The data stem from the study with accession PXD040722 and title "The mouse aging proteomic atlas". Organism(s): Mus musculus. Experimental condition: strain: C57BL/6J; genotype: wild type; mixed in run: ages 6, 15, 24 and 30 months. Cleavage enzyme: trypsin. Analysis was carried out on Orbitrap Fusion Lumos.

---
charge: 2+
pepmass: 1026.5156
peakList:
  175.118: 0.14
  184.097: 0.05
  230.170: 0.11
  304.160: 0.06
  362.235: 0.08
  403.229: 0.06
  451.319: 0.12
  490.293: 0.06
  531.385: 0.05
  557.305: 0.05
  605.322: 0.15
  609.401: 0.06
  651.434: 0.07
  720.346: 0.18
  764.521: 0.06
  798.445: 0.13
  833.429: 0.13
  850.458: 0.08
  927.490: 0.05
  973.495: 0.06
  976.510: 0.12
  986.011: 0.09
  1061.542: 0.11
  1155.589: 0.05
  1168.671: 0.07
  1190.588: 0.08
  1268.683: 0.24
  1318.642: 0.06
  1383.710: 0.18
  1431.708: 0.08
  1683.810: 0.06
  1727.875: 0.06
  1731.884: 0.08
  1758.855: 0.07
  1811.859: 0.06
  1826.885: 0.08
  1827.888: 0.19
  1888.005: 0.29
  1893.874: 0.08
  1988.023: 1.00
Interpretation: (tmtpro)-GQDDLK(succ)EQLAM(ox)VER
Certainty: 0.90
Competing matches: none close
Mods: a TMTpro tag on the N-terminus, succinylation on K6 and oxidation on M11 | Molecular formula: C79[13C]7H143N21[15N]2O32S | Mass error: +0.0 ppm | Cleavages seen: 11 of 13 | Protein's organism: Mus musculus | Neutral mass: 2051.017 Da | Order taken from the database: L9-M11
Fragment matches: [(175.118, "y1"), (304.160, "y2"), (362.235, "b1"), (403.229, "y3"), (490.293, "b2"), (557.305, "y5-CH4SO"), (605.322, "b3"), (720.346, "b4"), (798.445, "y7-CH4SO"), (833.429, "b5"), (927.490, "y8-CH4SO"), (1061.542, "b6"), (1155.589, "y9-CH4SO"), (1190.588, "b7"), (1268.683, "y10-CH4SO"), (1318.642, "b8"), (1383.710, "y11-CH4SO")]